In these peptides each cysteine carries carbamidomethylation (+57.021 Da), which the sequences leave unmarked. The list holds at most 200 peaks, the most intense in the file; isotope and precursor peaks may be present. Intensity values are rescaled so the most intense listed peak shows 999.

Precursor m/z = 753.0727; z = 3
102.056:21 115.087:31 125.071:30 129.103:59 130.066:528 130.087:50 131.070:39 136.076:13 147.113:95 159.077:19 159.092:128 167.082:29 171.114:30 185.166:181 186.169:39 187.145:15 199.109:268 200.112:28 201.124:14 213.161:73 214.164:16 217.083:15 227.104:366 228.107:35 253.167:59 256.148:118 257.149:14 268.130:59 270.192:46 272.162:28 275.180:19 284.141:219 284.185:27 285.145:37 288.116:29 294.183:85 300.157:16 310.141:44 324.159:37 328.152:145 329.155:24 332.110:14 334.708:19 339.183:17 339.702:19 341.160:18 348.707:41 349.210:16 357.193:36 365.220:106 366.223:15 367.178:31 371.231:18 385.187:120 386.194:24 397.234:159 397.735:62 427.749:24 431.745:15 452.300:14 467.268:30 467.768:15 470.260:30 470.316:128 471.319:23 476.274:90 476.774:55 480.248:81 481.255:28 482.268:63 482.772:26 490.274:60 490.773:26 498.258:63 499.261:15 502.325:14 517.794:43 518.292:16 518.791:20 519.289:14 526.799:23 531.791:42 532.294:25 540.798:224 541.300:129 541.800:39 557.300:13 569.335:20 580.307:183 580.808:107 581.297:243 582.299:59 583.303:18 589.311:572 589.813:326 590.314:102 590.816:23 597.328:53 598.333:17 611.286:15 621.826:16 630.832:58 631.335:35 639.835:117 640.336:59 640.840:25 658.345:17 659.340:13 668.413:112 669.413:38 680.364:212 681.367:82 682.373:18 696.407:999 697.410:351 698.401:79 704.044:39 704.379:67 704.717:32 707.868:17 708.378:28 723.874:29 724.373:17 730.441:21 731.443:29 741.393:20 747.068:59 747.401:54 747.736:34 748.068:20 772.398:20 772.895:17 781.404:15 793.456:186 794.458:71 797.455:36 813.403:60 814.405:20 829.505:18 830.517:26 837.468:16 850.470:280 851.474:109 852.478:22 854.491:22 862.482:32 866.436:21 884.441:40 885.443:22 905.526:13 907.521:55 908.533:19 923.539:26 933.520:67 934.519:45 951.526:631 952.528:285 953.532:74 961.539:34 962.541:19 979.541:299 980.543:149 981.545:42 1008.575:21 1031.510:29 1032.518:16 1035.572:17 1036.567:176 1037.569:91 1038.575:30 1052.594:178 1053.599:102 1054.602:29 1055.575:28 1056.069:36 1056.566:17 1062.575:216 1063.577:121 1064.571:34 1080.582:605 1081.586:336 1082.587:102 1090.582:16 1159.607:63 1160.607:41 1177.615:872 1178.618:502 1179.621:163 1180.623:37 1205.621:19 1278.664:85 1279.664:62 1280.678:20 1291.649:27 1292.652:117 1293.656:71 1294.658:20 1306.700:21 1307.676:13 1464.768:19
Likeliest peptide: IRLSPEPWTPETGLVTDAFK (near certain)
Calculated monoisotopic mass: 2256.1790 Da
Precursor mass error: +7.6 ppm
Share of listed intensity explained: 80%
Backbone bonds with an ion: 15 of 19
Source protein: Fatty acid CoA ligase Acsl3 (ACSL3, O95573)
Location: 680-699
Species: Homo sapiens
Order taken from the database: I1-R2, L3-P5, P10-E11
Identified fragments:
imm E	102.056
y1-18	129.103
y1-17	130.087
y1	147.113
internal TG	159.077
imm W	159.092
internal GL	171.114
internal LV-28	185.166
internal LV-28 M+1	186.169
internal TP	199.109
internal TP M+1	200.112
internal LS	201.124
internal LV	213.161
internal LV M+1	214.164
internal TD	217.083
internal PE	227.104
internal PE M+1	228.107
b2-17	253.167
internal PW-28	256.148
internal PW-28 M+1	257.149
b2	270.192
internal TGL	272.162
b5-18^2	275.180
internal PW	284.141
b5^2	284.185
internal PW M+1	285.145
y2	294.183
internal TPE-18	310.141
internal PEP	324.159
internal TPE	328.152
internal TPE M+1	329.155
b6-18^2	339.702
b6^2	348.707
b6^2 M+1	349.210
y3	365.220
y3 M+1	366.223
internal PWT-18	367.178
internal TGLV	371.231
internal PWT	385.187
internal PWT M+1	386.194
b7^2	397.234
b7^2 M+1	397.735
b4-18	452.300
y4	480.248
y4 M+1	481.255
b8^2	490.274
b8^2 M+1	490.773
internal PETGL	498.258
internal PETGL M+1	499.261
b9-18^2	531.791
b9-18^2 M+1	532.294
b9^2	540.798
b9^2 M+1	541.300
b9^2 M+2	541.800
y11-18^2	580.307
y11-18^2 M+1	580.808
y5	581.297
y5 M+1	582.299
y5 M+2	583.303
y11^2	589.311
y11^2 M+1	589.813
y11^2 M+2	590.314
y11^2 M+3	590.816
internal PETGLV	597.328
internal PETGLV M+1	598.333
internal PEPWT	611.286
y12-18^2	630.832
y12-18^2 M+1	631.335
y12^2	639.835
y12^2 M+1	640.336
y12^2 M+2	640.840
a6	668.413
a6 M+1	669.413
y6	680.364
y6 M+1	681.367
y6 M+2	682.373
b6	696.407
b6 M+1	697.410
b13-18^2	723.874
b13-18^2 M+1	724.373
precursor-18^3	747.068
precursor-18^3 M+1	747.401
precursor-18^3 M+2	747.736
precursor-18^3 M+3	748.068
y14-18^2	772.398
y14-18^2 M+1	772.895
y14^2	781.404
b7	793.456
b7 M+1	794.458
y8	850.470
y8 M+1	851.474
y8 M+2	852.478
y9	951.526
y9 M+1	952.528
y9 M+2	953.532
b8	979.541
b8 M+1	980.543
b8 M+2	981.545
a9	1052.594
a9 M+1	1053.599
a9 M+2	1054.602
b9-18	1062.575
b9-18 M+1	1063.577
b9-18 M+2	1064.571
b9	1080.582
b9 M+1	1081.586
b9 M+2	1082.587
y11-18	1159.607
y11-18 M+1	1160.607
y11	1177.615
y11 M+1	1178.618
y11 M+2	1179.621
y11 M+3	1180.623
y12	1278.664
y12 M+1	1279.664
y12 M+2	1280.678
b13	1464.768

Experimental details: The sample material stems from Homo sapiens. Sample details: method: Q Exactive, LC-MS/MS. Proteolytic enzyme: trypsin. The experiment used HCD for fragmentation.